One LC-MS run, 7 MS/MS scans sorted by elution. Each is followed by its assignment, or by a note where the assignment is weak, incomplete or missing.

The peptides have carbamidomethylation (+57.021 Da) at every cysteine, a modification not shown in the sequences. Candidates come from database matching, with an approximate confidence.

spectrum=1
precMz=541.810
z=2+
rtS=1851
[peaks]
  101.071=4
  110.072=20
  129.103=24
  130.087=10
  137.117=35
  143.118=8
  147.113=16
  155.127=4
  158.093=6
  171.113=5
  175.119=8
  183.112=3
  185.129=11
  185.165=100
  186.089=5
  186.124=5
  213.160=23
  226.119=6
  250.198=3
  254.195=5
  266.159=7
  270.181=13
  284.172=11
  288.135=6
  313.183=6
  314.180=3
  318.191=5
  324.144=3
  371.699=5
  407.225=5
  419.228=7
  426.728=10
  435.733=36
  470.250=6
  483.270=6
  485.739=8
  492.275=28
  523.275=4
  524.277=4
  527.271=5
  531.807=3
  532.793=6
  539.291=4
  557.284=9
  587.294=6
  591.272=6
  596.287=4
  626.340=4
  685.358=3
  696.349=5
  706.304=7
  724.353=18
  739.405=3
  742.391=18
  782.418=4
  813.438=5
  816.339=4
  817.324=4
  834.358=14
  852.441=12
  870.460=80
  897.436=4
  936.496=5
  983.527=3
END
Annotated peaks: 147.11 -> y1+; 284.17 -> y2+; 470.25 -> y3+; 557.28 -> y4+; 813.44 -> y7+; 407.23 -> y7++; 870.46 -> y8+; 435.73 -> y8++; 492.28 -> y9++; 213.16 -> b2+; 270.18 -> b3+; 129.10 -> y1-H2O+; 130.09 -> y1-NH3+; 852.44 -> y8-H2O+; 426.73 -> y8-H2O++; 483.27 -> y9-H2O++; 782.42 -> b8-NH3+; 185.17 -> a2+; 143.12 -> internal-IG-CO; 171.11 -> internal-IG; 186.09 -> internal-GAG; 186.12 -> internal-GK; 314.18 -> internal-GAGK; 324.14 -> internal-WH; 110.07 -> H immonium
Proposed peptides:
1. VIGAGKSWHK [0.99]

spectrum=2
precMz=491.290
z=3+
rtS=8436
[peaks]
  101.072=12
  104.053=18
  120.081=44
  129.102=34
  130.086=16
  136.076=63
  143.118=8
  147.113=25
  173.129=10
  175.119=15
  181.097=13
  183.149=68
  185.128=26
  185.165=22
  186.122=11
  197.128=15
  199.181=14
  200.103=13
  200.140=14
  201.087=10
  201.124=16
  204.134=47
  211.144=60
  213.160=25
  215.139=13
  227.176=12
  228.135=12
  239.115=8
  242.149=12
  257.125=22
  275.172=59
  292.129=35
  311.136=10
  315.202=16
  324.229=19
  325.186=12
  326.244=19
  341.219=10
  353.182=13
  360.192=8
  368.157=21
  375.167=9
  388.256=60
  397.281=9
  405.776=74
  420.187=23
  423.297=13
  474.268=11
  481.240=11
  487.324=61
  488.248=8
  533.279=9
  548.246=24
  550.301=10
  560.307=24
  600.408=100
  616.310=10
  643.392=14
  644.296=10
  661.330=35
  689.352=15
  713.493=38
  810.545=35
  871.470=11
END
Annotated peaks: 147.11 -> y1+; 204.13 -> y2+; 275.17 -> y3+; 388.26 -> y4+; 487.32 -> y5+; 600.41 -> y6+; 713.49 -> y7+; 810.55 -> y8+; 405.78 -> y8++; 292.13 -> b2+; 420.19 -> b3+; 548.25 -> b5+; 661.33 -> b6+; 871.47 -> b8+; 129.10 -> y1-H2O+; 130.09 -> y1-NH3+; 186.12 -> y2-H2O+; 183.15 -> internal-LP-CO; 185.13 -> internal-LA; 185.17 -> internal-IV-CO; 199.18 -> internal-LI-CO; 200.10 -> internal-QA; 211.14 -> internal-LP; 213.16 -> internal-IV; 227.18 -> internal-LI; 242.15 -> internal-AGL; 257.13 -> internal-QQ; 324.23 -> internal-LPL; 326.24 -> internal-LIV; 341.22 -> internal-VLAG; 397.28 -> internal-IVLA; 423.30 -> internal-PLIV; 101.07 -> Q immonium; 136.08 -> Y immonium
Proposed peptides:
1. YQQAGLPLIVLAGK selected as M+1 [0.90]

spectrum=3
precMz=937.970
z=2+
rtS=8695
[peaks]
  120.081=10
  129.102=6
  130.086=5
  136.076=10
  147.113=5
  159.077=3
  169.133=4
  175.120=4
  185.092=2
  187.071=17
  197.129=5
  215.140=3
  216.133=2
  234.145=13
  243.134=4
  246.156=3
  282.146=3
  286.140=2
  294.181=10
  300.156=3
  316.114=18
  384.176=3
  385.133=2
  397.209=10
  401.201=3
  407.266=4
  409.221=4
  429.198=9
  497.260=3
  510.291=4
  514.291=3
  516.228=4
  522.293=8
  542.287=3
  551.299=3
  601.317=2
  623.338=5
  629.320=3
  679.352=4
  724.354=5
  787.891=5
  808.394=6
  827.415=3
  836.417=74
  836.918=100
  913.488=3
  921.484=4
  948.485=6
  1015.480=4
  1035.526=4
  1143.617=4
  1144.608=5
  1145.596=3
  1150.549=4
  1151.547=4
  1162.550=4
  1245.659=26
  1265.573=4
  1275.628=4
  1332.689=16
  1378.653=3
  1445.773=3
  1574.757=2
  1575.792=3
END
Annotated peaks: 175.12 -> y1+; 246.16 -> y2+; 409.22 -> y3+; 551.30 -> y5+; 679.35 -> y6+; 808.39 -> y7+; 921.48 -> y8+; 1035.53 -> y9+; 1245.66 -> y11+; 623.34 -> y11++; 1332.69 -> y12+; 1445.77 -> y13+; 187.07 -> b2+; 316.11 -> b3+; 429.20 -> b4+; 542.29 -> b5+; 629.32 -> b6+; 159.08 -> a2+; 401.20 -> a4+; 514.29 -> a5+; 601.32 -> a6+; 136.08 -> Y immonium
Proposed peptides:
1. GEELLSPLNLEQAAYAR selected as M+1 [0.90]

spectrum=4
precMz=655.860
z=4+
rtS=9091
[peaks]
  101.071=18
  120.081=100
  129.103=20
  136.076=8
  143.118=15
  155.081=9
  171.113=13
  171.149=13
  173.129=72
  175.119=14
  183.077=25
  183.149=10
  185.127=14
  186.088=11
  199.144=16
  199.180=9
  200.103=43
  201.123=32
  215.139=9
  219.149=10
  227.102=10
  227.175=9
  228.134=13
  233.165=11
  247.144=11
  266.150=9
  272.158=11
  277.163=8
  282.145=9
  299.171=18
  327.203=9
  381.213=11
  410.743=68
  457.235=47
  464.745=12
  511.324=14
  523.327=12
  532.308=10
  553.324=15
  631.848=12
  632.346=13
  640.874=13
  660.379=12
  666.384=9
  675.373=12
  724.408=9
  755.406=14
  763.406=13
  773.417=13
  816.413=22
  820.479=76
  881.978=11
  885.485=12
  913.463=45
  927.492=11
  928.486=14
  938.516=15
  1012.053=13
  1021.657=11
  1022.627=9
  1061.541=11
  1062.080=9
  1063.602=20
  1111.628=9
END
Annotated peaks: 175.12 -> y1+; 553.32 -> y4+; 277.16 -> y4++; 820.48 -> y7+; 410.74 -> y7++; 1063.60 -> y10+; 532.31 -> y10++; 881.98 -> y16++; 938.52 -> y17++; 1012.05 -> y18++; 200.10 -> b2+; 183.08 -> b2-NH3+; 299.17 -> internal-QGI; 101.07 -> Q immonium; 120.08 -> F immonium
Proposed peptides:
1. AQQGIVFLDEVDKIGSVPGIHQLR selected as M+1 [0.75]
2. AQQ(+0.98)GIVFLDEVDKIGSVPGIHQLR [0.10]

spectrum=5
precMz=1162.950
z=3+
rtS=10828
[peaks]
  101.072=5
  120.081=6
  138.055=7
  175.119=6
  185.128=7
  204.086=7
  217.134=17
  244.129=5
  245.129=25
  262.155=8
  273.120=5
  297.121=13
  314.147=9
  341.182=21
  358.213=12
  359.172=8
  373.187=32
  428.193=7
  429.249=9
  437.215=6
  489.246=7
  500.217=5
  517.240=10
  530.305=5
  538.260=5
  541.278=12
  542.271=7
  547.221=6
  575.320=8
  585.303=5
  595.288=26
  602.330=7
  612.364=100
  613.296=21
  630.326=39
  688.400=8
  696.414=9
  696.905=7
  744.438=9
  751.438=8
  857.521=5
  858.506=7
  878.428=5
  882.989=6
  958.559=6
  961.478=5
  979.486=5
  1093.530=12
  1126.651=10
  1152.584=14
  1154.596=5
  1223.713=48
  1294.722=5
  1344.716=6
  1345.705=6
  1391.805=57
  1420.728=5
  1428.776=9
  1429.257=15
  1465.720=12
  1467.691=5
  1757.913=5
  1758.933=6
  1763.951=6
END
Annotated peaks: 175.12 -> y1+; 530.31 -> y4+; 744.44 -> y6+; 857.52 -> y7+; 958.56 -> y8+; 1126.65 -> y10+; 1223.71 -> y11+; 612.36 -> y11++; 1391.81 -> y13+; 696.41 -> y13++; 273.12 -> b3+; 517.24 -> b5+; 630.33 -> b6+; 751.44 -> y14-H2O++; 500.22 -> b5-NH3+; 613.30 -> b6-NH3+; 245.13 -> a3+; 489.25 -> a5+; 602.33 -> a6+; 341.18 -> internal-GPSV; 358.21 -> internal-PFL; 359.17 -> internal-NPF; 373.19 -> internal-PFQ; 437.22 -> internal-PGGGPA; 541.28 -> internal-PFQPA; 101.07 -> Q immonium; 120.08 -> F immonium
Proposed peptides:
1. ASNPFLPGGGPATGPSVTNPFQPAPPATLTLNQLR selected as M+1 [0.45]
2. ASNPFLPGGGPATGPSVTNPFQ(+0.98)PAPPATLTLNQLR [0.40]
3. something else [0.15]

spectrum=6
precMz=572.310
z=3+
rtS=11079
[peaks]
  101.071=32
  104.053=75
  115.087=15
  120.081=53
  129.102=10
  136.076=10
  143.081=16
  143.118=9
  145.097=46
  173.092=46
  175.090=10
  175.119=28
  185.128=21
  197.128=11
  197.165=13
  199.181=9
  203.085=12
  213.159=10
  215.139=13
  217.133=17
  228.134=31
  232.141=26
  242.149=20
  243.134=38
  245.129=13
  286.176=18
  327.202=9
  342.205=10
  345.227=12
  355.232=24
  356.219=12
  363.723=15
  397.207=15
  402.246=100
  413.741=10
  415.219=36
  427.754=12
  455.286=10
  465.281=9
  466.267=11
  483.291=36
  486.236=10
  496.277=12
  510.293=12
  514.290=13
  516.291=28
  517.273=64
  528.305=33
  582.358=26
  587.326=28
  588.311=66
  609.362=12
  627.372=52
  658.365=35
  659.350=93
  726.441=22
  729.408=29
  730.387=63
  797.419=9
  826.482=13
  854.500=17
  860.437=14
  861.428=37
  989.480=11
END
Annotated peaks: 175.12 -> y1+; 232.14 -> y2+; 345.23 -> y3+; 402.25 -> y4+; 517.27 -> y5+; 588.31 -> y6+; 659.35 -> y7+; 730.39 -> y8+; 861.43 -> y9+; 989.48 -> y10+; 173.09 -> b2+; 286.18 -> b3+; 415.22 -> b4+; 528.31 -> b5+; 627.37 -> b6+; 726.44 -> b7+; 854.50 -> b8+; 397.21 -> b4-H2O+; 510.29 -> b5-H2O+; 609.36 -> b6-H2O+; 145.10 -> a2+; 115.09 -> internal-AA-CO; 143.08 -> internal-AA; 175.09 -> internal-MA-CO; 185.13 -> internal-AI; 203.09 -> internal-MA; 213.16 -> internal-IV; 215.14 -> internal-IE-CO; 228.13 -> internal-VQ; 243.13 -> internal-IE; 327.20 -> internal-VVQ; 342.21 -> internal-EIV; 356.22 -> internal-IEI; 455.29 -> internal-IEIV; 101.07 -> Q immonium; 104.05 -> M immonium
Proposed peptides:
1. TAIEIVVQMAAAN(+0.98)GIGR [0.99]

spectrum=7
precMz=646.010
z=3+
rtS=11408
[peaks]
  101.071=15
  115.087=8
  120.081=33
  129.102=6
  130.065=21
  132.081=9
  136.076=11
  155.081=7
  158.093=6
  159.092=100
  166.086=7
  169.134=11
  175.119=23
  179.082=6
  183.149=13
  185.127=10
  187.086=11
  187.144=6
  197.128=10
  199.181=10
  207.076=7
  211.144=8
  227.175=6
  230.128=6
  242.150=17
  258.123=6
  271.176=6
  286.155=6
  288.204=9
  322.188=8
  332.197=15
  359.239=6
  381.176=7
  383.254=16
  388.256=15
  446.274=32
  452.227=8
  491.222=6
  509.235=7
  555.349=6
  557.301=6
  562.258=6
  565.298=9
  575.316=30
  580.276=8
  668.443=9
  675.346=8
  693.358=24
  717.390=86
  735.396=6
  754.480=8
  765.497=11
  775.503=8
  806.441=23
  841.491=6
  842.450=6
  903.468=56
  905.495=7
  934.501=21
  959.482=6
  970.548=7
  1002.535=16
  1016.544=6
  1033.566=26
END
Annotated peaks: 175.12 -> y1+; 288.20 -> y2+; 359.24 -> y3+; 446.27 -> y4+; 575.32 -> y5+; 717.39 -> y7+; 903.47 -> y8+; 1002.54 -> y9+; 509.24 -> b6+; 580.28 -> b7+; 693.36 -> b8+; 806.44 -> b9+; 934.50 -> b10+; 1033.57 -> b11+; 158.09 -> y1-NH3+; 271.18 -> y2-NH3+; 557.30 -> y5-H2O+; 491.22 -> b6-H2O+; 562.26 -> b7-H2O+; 675.35 -> b8-H2O+; 1016.54 -> b11-NH3+; 101.07 -> a2+; 155.08 -> internal-GP; 185.13 -> internal-AL; 199.18 -> internal-LL-CO; 227.18 -> internal-LL; 230.13 -> internal-WA-CO; 242.15 -> internal-LQ; 258.12 -> internal-WA; 286.16 -> internal-VW; 381.18 -> internal-PGPE; 565.30 -> internal-PGPEAL; 159.09 -> W immonium
Proposed peptides:
1. AGPGPEALLQVWAAESALR [0.90]

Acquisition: Taxonomy: Homo sapiens. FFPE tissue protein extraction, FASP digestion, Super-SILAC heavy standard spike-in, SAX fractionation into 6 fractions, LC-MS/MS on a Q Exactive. Recorded for this sample: material: prostate tissue, FFPE radical prostatectomy; method: Super-SILAC spike-in standard, Q Exactive; extract: whole cell protein extract, FASP digest, SAX fractionation. Digestion was done with trypsin. Fragmentation | HCD.